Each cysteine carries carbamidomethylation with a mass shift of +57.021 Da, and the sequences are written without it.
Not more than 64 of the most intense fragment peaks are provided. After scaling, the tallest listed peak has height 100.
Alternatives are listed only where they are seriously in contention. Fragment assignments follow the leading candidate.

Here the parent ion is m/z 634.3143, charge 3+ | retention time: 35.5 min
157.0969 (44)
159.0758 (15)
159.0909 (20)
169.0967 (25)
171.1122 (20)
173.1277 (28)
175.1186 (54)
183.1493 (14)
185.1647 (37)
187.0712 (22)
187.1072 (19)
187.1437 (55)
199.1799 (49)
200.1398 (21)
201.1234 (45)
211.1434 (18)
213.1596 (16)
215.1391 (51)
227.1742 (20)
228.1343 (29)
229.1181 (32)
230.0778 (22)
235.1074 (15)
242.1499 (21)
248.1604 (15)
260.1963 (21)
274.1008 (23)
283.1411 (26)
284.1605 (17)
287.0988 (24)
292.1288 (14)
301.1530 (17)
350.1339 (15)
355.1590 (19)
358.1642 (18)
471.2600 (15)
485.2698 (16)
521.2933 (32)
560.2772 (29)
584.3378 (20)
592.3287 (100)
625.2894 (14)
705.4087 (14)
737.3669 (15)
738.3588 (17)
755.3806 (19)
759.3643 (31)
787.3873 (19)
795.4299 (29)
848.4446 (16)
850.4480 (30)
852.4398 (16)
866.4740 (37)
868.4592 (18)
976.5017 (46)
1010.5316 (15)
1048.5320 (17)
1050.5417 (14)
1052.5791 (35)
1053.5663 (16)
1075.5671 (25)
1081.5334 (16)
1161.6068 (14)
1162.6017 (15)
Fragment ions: 592.33 is y6; 201.12 is y2-NH3; 157.10 is b2; 521.29 is y5; 283.14 is b4-H2O; 200.14 is y2-H2O; 1048.53 is y10; 301.15 is b4; 1162.60 is y11 iso1; 705.41 is y7; 1161.61 is y11
Proposed peptide: GVSGEYFLDNNLATTTAK (strong, 90%)
Modified residues: none
Monoisotopic mass: 1899.9214 Da
Matched intensity: 22%
Bond coverage: 7 of 17
Residues whose order the peaks leave open: G1-V2, S3-G4, E5-F7, D9-N11, T14-K18

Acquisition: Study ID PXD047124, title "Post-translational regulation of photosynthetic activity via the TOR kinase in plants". Sample from Nicotiana benthamiana. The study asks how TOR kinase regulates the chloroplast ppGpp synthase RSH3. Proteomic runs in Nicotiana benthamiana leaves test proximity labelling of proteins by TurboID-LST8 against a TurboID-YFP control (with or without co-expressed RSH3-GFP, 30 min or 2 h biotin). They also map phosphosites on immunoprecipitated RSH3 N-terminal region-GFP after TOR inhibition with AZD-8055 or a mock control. Sample conditions: material: leaf; treatment: biotin labelling; time: 30 min; extract: streptavidin enrichment of biotinylated proteins. Digestion of the proteins employed trypsin. Note that the data were acquired on Q Exactive with HCD fragmentation.